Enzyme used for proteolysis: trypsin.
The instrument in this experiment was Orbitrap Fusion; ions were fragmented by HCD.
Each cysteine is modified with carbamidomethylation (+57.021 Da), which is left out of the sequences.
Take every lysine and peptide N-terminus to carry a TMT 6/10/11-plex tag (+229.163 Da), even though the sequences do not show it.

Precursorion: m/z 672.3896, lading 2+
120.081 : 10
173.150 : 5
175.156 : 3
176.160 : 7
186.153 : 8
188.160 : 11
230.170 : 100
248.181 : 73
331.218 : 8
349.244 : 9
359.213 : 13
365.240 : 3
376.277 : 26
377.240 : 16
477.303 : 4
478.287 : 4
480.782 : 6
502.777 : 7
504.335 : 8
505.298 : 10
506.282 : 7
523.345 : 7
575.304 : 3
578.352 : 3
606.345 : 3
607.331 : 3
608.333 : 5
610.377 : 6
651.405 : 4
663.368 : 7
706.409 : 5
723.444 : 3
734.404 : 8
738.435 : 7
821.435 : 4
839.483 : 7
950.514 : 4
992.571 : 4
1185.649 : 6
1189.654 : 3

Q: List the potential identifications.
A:
  FQTGASFK 99%

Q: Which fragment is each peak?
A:
ion	m/z
immonium F	120.081
whole tag	230.170
a1	349.244
y1	376.277
b1	377.240
a2	477.303
b2	505.298
y2	523.345
a3	578.352
b3	606.345
y3	610.377
b4	663.368
a5	706.409
b5	734.404
y5	738.435
b6	821.435
y6	839.483
y7-17	950.514

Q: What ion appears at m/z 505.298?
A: What appears at m/z 505.298 is b2, namely the first 2 residues (FQ), charge 1+.

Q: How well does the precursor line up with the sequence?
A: Calculation gives m/z 672.3898, hence an error of -0.3 ppm.

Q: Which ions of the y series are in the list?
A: y1, y2, y3, y5 and y6.